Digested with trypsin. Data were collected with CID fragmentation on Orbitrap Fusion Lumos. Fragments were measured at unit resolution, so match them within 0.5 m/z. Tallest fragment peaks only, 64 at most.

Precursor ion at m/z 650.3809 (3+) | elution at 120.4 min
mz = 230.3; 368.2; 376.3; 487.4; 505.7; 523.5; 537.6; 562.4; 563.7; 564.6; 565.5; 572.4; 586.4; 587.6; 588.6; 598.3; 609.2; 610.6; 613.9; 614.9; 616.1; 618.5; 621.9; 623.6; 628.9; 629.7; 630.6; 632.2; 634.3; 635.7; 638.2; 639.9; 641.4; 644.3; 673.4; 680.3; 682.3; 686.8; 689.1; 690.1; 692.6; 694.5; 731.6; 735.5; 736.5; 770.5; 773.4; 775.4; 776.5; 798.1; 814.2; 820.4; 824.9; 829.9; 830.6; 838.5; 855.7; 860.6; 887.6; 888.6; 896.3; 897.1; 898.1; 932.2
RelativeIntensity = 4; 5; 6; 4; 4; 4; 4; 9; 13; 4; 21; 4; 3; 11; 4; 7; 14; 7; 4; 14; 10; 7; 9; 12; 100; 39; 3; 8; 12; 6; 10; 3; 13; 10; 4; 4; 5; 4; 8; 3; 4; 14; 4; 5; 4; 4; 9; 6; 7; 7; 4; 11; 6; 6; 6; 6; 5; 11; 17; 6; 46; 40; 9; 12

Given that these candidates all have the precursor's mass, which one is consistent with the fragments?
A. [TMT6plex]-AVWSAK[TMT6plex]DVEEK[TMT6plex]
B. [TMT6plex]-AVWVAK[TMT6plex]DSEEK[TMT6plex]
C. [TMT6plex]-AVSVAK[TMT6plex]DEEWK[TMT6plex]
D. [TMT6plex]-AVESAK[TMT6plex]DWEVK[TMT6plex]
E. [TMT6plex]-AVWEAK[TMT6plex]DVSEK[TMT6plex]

Final answer: C, [TMT6plex]-AVSVAK[TMT6plex]DEEWK[TMT6plex].

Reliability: confident, 99%
Ions assigned:
y1 376.3
b3 487.4
y2 562.4
b7²⁺ 565.5
b4 586.4
b9²⁺ 694.5
y9²⁺ 775.4
y4 820.4